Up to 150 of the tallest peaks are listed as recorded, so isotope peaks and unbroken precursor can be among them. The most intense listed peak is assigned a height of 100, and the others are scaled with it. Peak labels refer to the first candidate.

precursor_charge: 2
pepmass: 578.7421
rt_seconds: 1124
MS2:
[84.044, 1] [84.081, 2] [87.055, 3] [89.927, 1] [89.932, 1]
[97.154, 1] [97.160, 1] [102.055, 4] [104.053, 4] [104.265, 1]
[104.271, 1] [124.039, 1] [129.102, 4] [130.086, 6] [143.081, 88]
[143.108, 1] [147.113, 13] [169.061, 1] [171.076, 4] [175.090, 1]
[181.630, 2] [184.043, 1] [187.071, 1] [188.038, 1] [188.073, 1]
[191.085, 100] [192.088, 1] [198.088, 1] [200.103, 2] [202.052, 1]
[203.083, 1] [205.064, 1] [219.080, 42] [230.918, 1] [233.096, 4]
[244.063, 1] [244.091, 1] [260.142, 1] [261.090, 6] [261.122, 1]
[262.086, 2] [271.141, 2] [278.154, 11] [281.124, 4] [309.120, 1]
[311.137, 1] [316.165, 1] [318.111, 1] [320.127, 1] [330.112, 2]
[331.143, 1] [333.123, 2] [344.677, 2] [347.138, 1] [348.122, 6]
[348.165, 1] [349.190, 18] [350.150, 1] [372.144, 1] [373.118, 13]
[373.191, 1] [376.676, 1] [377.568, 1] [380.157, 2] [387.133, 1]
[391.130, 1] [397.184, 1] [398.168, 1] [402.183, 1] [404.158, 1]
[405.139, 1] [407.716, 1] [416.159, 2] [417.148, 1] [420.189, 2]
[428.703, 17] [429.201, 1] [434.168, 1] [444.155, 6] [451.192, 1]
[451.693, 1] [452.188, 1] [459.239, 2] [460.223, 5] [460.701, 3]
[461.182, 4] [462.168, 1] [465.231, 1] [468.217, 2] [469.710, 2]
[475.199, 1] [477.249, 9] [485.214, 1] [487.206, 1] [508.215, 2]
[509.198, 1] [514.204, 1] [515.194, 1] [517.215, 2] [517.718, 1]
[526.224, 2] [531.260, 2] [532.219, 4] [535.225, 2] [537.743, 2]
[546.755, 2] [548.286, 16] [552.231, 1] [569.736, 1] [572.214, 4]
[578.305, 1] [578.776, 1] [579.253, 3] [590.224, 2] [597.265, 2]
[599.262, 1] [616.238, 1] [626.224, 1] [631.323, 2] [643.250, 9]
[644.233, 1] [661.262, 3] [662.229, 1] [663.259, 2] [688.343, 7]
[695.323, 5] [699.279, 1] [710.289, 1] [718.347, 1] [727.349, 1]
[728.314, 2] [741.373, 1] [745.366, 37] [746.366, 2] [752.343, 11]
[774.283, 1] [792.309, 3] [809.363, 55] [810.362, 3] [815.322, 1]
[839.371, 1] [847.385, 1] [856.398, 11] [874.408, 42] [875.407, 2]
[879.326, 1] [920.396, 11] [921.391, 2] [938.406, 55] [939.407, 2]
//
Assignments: 147.113 y(1) +K, 278.154 y(2) +M, 349.190 y(3) +A, 477.249 y(4) +Q, 548.286 y(5) +A, 695.323 y(6) +M[+15.9949], 348.165 y(6)++, 752.343 y(7) +G, 376.676 y(7)++, 809.363 y(8) +G, 938.406 y(9) +E, 469.710 y(9)++, 535.225 y(10)++ +M, 219.080 b(2) +SM, 348.122 b(3) +E, 405.139 b(4) +G, 462.168 b(5) +G, 879.326 b(9), 129.102 y(1)-H2O, 130.086 y(1)-NH3, 260.142 y(2)-H2O, 459.239 y(4)-H2O, 460.223 y(4)-NH3, 531.260 y(5)-NH3, 631.323 y(6)-CH4SO, 316.165 y(6)-CH4SO++, 688.343 y(7)-CH4SO, 344.677 y(7)-CH4SO++, 745.366 y(8)-CH4SO, 874.408 y(9)-CH4SO, 920.396 y(9)-H2O, 460.701 y(9)-H2O++, 526.224 y(10)-H2O++, 330.112 b(3)-H2O, 387.133 b(4)-H2O, 444.155 b(5)-H2O, 616.238 b(7)-CH4SO, 662.229 b(7)-H2O, 191.085 a(2), 320.127 a(3), 434.168 a(5), 569.736 parent-H2O++, 169.061 internal EG-H2O, 175.090 internal AM-CO, 187.071 internal EG, 200.103 internal AQ, 203.083 internal AM, 205.064 internal GM[+15.9949], 233.096 internal ME-CO, 244.091 internal EGG, 261.090 internal ME, 262.086 internal GGM[+15.9949], 271.141 internal AQA, 318.111 internal MEG, 331.143 internal QAM, 333.123 internal GGM[+15.9949]A, 347.138 internal M[+15.9949]AQ, 391.130 internal EGGM[+15.9949], 402.183 internal AQAM, 404.158 internal GM[+15.9949]AQ, 84.044 E-H2O immonium, 84.081 K-NH3 immonium, 102.055 E immonium, 104.053 M immonium, 192.088 a(2) M+1, 746.366 y(8)-CH4SO M+1, 810.362 y(8) M+1, 875.407 y(9)-CH4SO M+1, 921.391 y(9)-H2O M+1, 939.407 y(9) M+1
First choice: SMEGGM[+15.9949]AQAMK
Certainty: confident, 99%
Modified residues: oxidation on M6
Elemental formula: C44H77N13O17S3
Mass error: -2.3 ppm
Share of listed intensity explained: 69%
Residues the ladder does not order: none

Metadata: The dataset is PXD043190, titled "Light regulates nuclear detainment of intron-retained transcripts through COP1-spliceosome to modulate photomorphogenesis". Organism(s): Arabidopsis thaliana. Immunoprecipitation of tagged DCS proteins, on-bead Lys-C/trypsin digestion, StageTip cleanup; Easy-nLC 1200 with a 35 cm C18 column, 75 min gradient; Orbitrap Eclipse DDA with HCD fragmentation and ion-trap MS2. The sample: genotype: DCS1 overexpression (YFP tag); treatment: immunoprecipitation bait DCS1 (YFP tag). Protease: trypsin. Fragmentation | HCD.